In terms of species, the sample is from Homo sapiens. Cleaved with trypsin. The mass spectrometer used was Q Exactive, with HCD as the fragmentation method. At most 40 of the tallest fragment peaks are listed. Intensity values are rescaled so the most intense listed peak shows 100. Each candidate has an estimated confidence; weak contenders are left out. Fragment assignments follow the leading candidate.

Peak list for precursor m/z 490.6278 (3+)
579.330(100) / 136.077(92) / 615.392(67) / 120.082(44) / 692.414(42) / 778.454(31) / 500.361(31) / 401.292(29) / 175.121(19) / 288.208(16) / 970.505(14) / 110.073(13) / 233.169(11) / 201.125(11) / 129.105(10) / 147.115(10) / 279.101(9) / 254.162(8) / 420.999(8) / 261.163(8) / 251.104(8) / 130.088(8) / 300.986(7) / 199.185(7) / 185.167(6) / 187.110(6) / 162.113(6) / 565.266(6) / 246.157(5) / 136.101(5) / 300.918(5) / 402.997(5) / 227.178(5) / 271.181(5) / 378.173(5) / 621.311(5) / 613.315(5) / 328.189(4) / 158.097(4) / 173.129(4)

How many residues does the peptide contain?
12 amino acid residues.

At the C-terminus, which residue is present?
R = arginine.

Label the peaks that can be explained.
136.077 imm Y
158.097 y1-NH3
175.121 y1
199.185 int. LI-CO
227.178 int. LI
251.104 int. YD-CO
254.162 b2
271.181 y2-NH3
279.101 int. YD
288.208 y2
328.189 int. DVL
378.173 int. YDV
401.292 y3
500.361 y4
579.330 b5
615.392 y5
692.414 b6
778.454 y6
970.505 b8

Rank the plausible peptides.
RPPLDIYDVLIR, confident